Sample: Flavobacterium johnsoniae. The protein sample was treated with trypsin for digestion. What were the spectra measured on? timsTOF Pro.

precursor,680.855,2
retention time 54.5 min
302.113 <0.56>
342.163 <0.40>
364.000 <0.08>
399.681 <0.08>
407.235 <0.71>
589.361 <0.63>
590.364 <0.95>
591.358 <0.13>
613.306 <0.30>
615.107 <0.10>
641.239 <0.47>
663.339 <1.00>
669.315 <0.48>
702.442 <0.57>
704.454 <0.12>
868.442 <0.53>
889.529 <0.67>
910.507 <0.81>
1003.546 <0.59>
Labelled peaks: 589.361 -> y5, 702.442 -> y6, 1003.546 -> y8
Top candidate: EDIDWLIESLK (prob. 90%)
Modifications: none; Calculated mass: 1359.6922 Da; Matched intensity: 19%; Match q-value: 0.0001; From protein: cysteine desulfurase (SAMN05444388_105256, A0A1M5P6X2); Position in protein: 377-387; Taxon: Flavobacterium johnsoniae; Neutral mass: 1359.695 Da